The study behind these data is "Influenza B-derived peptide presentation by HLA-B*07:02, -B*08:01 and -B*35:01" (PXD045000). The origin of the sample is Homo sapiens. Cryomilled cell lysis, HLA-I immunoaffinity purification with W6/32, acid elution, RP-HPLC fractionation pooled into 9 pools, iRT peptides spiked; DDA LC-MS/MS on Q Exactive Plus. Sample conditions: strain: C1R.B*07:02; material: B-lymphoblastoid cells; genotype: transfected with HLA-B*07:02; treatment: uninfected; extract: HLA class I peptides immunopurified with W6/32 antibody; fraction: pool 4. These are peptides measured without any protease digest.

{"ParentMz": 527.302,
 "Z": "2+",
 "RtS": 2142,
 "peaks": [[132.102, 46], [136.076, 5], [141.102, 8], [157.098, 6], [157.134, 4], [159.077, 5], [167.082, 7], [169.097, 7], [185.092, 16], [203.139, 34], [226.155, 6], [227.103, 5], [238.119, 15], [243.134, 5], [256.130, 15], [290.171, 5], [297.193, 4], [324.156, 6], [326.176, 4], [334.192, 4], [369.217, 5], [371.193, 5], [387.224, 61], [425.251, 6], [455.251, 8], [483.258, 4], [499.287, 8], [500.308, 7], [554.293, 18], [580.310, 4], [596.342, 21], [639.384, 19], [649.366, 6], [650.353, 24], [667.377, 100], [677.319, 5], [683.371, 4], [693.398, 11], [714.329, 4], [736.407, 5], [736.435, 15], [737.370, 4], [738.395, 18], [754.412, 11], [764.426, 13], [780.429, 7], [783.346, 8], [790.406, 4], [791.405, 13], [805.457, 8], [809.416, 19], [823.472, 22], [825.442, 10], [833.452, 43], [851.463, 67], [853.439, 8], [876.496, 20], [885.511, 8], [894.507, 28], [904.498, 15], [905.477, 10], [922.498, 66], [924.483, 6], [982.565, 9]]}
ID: APKQELPSAL
Probability correct: 99%
Competing matches: none found
Theoretical neutral mass: 1052.5866 Da
Matched intensity: 79%
Bond coverage: 9 of 9
Taxon: Homo sapiens
Precursor neutral mass: 1052.589 Da
Ion assignments:
132.10 y1
141.10 a2
157.10 int(PS-28)
159.08 int(SA)
167.08 int(PS-18)
169.10 b2
185.09 int(PS)
203.14 y2
226.16 int(PK)
238.12 int(PSA-18)
243.13 int(EL)
256.13 int(PSA)
290.17 y3
297.19 b3
334.19 b6^2+
369.22 y4-18
371.19 int(QEL)
387.22 y4
425.25 b4
483.26 int(PKQE)
499.29 int(KQEL)
500.31 y5
554.29 b5
596.34 int(PKQEL)
639.38 a6
649.37 b6-18
650.35 b6-17
667.38 b6
693.40 int(PKQELP)
736.44 a7
764.43 b7
823.47 a8
833.45 b8-18
851.46 b8
885.51 y8
894.51 a9
905.48 b9-17
922.50 b9
982.57 y9